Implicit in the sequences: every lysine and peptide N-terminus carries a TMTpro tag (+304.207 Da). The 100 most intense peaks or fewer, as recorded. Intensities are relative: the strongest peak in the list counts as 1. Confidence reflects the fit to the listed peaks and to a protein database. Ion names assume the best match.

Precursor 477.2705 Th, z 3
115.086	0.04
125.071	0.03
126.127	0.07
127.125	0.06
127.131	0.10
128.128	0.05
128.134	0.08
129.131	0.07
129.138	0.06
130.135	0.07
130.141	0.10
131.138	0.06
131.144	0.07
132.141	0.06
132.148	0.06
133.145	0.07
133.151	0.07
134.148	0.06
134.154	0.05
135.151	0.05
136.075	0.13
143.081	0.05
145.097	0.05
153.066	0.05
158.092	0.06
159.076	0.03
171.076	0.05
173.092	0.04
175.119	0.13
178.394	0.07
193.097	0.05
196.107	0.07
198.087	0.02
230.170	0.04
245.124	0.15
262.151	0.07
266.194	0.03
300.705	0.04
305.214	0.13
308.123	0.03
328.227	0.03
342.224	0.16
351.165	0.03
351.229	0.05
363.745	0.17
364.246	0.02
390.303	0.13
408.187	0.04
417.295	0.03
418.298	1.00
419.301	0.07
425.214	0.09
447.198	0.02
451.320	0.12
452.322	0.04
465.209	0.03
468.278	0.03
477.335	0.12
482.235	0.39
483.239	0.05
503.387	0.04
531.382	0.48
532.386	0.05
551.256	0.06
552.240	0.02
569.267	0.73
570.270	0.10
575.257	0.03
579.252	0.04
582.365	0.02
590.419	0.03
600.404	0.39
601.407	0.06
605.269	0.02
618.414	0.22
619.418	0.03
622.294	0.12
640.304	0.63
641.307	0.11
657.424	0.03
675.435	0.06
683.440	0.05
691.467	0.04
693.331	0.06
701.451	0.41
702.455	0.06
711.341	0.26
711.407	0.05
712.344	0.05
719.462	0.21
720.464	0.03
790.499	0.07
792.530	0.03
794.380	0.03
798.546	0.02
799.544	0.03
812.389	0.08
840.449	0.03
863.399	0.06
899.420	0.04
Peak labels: 175.12 is y1 +R; 262.15 is y2 +S; 425.21 is y3 +Y; 482.24 is y4 +G; 569.27 is y5 +S; 640.30 is y6 +A; 711.34 is y7 +A; 812.39 is y8 +T; 899.42 is y9 +S; 418.30 is b1 +L; 531.38 is b2 +L; 618.41 is b3 +S; 719.46 is b4 +T; 790.50 is b5 +A; 158.09 is y1-NH3; 245.12 is y2-NH3; 408.19 is y3-NH3; 465.21 is y4-NH3; 551.26 is y5-H2O; 552.24 is y5-NH3; 622.29 is y6-H2O; 693.33 is y7-H2O; 794.38 is y8-H2O; 600.40 is b3-H2O; 701.45 is b4-H2O; 390.30 is a1; 503.39 is a2; 590.42 is a3; 691.47 is a4; 115.09 is internal AA-CO; 143.08 is internal AA; 145.10 is internal TA-CO; 159.08 is internal AS; 173.09 is internal TA; 308.12 is internal SGY; 136.08 is Y immonium; 305.21 is tag ion; 126.13 is tag reporter; 127.13 is tag reporter; 127.13 is tag reporter; 128.13 is tag reporter; 128.13 is tag reporter; 129.13 is tag reporter; 129.14 is tag reporter; 130.14 is tag reporter; 130.14 is tag reporter; 131.14 is tag reporter; 131.14 is tag reporter; 132.14 is tag reporter; 132.15 is tag reporter; 133.15 is tag reporter; 133.15 is tag reporter; 134.15 is tag reporter; 134.15 is tag reporter; 135.15 is tag reporter; 419.30 is b1 13C; 483.24 is y4 13C; 532.39 is b2 13C; 570.27 is y5 13C; 601.41 is b3-H2O 13C; 619.42 is b3 13C; 641.31 is y6 13C; 702.46 is b4-H2O 13C; 712.34 is y7 13C; 720.46 is b4 13C
Plausible peptides: {"LLSTAASGYSR": "very strong"}
Chemical formula: C56[13C]7H105N15[15N]2O20
Calculated mass: 1428.7897 Da
Error: -0.0 ppm
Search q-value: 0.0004
From protein: Large ribosomal subunit protein bL33m (MRPL39, P36533)
Residues: 13-23
Taxon: Saccharomyces cerevisiae

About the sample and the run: The sample originates from Saccharomyces cerevisiae. Experimental condition: strain: W303; material: cells; genotype: wild type; medium: YEPD (yeast extract, peptone, glucose); method: TMT isobaric labelling. Digestion: trypsin. Fragmentation type: HCD.